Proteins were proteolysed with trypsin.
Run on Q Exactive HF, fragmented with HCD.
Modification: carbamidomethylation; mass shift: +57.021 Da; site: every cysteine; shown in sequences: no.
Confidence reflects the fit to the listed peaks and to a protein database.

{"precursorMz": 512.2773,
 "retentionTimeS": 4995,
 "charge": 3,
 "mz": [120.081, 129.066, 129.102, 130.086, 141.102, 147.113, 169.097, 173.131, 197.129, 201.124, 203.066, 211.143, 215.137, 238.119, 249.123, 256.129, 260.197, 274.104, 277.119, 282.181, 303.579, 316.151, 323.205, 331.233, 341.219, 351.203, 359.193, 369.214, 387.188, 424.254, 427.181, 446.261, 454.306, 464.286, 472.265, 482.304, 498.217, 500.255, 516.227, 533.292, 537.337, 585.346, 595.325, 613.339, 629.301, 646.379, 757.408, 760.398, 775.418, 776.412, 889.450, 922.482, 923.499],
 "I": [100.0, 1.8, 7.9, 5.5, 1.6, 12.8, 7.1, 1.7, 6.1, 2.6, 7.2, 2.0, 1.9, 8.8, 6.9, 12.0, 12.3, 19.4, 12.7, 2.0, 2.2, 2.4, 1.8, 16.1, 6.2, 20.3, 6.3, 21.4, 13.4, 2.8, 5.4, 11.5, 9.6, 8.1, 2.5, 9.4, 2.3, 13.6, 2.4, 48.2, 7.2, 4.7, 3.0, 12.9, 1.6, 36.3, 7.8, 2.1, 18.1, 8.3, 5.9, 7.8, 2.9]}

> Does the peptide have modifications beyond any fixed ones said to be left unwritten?
Nope.

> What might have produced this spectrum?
{"LPASLMFEISDALK": "confident"}

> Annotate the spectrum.
mz,ion
147.113,y1
260.197,y2
331.233,y3
446.261,y4
533.292,y5
646.379,y6
775.418,y7
922.482,y8
211.143,b2
282.181,b3
369.214,b4
482.304,b5
613.339,b6
760.398,b7
889.450,b8
129.102,y1-H2O
130.086,y1-NH3
757.408,y7-H2O
351.203,b4-H2O
464.286,b5-H2O
595.325,b6-H2O
341.219,a4
585.346,a6
141.102,int. PA-CO
169.097,int. PA
201.124,int. SL
203.066,int. SD
238.119,int. PAS-H2O
249.123,int. FE-CO
256.129,int. PAS
274.104,int. SDA
277.119,int. FE
316.151,int. ISD
387.188,int. ISDA
500.255,int. PASLM
120.081,F immonium